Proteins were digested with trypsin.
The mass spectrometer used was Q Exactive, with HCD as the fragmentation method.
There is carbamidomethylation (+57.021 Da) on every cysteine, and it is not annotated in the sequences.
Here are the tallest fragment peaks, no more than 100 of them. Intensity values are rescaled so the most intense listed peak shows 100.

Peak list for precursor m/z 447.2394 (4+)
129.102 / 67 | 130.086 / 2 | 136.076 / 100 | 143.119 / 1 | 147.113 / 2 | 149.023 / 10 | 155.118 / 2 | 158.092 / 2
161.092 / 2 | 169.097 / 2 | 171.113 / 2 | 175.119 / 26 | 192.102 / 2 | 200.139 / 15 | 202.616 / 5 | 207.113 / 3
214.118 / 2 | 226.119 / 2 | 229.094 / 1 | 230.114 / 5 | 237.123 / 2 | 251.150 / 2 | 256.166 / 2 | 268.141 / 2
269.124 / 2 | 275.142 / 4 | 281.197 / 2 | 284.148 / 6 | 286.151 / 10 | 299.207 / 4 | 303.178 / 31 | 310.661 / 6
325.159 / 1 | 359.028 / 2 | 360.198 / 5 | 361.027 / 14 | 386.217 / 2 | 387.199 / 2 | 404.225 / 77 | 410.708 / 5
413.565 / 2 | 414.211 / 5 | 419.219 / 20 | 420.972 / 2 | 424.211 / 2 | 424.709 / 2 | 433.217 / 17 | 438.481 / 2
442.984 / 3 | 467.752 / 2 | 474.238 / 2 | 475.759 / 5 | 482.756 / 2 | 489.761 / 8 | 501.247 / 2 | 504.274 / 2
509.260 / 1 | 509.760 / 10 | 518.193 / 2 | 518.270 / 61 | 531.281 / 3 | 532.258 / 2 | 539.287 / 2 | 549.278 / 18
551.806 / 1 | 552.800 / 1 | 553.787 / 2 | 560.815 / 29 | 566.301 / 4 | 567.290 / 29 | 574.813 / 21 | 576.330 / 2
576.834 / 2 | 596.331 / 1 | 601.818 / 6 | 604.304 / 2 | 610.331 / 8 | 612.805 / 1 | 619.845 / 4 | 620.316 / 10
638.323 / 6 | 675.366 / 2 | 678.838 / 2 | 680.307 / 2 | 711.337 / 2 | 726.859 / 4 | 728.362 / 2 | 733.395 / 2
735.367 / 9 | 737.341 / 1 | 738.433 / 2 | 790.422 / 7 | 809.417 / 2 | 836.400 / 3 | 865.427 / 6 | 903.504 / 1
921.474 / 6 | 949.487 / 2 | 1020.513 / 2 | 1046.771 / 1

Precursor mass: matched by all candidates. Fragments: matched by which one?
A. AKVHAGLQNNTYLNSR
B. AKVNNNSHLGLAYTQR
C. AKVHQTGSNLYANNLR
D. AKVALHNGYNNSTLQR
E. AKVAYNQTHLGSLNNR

Best fit: B

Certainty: 0.99
Annotated peaks: Y immonium = 136.076; y3 = 404.225; b10(2+) = 518.270; y2 = 303.178; y4 = 567.290; y1 = 175.119; b11(2+) = 574.813; y4-H2O = 549.278; b8(2+) = 433.217; b2 = 200.139; b10-NH3(2+) = 509.760; y5-H2O = 620.316; y2-NH3 = 286.151; y13-H2O(2+) = 735.367; b9(2+) = 489.761; b12(2+) = 610.331; y7-H2O = 790.422; b8 = 865.427; y5 = 638.323; y4(2+) = 284.148; b12-NH3(2+) = 601.818; y5-H2O(2+) = 310.661; internal TQ = 230.114; y3(2+) = 202.616; b3 = 299.207; y4-H2O(2+) = 275.142; b11-NH3(2+) = 566.301; precursor-NH3(4+) = 442.984; b8-NH3(2+) = 424.709; internal LG = 171.113; internal VN = 214.118; internal HL = 251.150; b8-H2O(2+) = 424.211; y3-H2O = 386.217; y1-NH3 = 158.092; y3-NH3 = 387.199; y12-NH3(2+) = 678.838; y6-H2O = 733.395; b7 = 728.362; b7-NH3 = 711.337; b3-H2O = 281.197; b10-H2O(2+) = 509.260; internal NN = 229.094; y8-H2O = 903.504; internal LG-CO = 143.119